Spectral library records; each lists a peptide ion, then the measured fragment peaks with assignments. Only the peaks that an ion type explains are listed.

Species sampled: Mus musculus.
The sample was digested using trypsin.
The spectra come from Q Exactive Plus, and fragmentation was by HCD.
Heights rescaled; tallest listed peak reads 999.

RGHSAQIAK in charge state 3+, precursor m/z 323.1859
<peaks>
74.061:31 [y1++]
84.045:304 [immonium Q-NH3]
84.081:999 [immonium K-NH3]
86.097:746 [immonium L/I]
101.071:391 [immonium Q]
110.072:512 [immonium H]
112.088:37 [immonium R-NH3]
129.103:621 [y1-H2O]
129.111:39 [a1]
130.087:358 [y1-NH3]
147.113:309 [y1]
176.098:79 [b3++]
200.140:31 [y2-H2O]
201.125:30 [y2-NH3]
210.609:33 [b4-H2O++]
214.130:276 [b2]
218.150:198 [y2]
310.157:40 [b6-H2O++]
319.162:229 [b6++]
331.238:66 [y3]
351.190:176 [b3]
442.268:90 [y4-NH3]
481.261:32 [a5]
509.260:226 [b5]
530.326:33 [y5]
637.318:244 [b6]
</peaks>
Estimated probability: 99%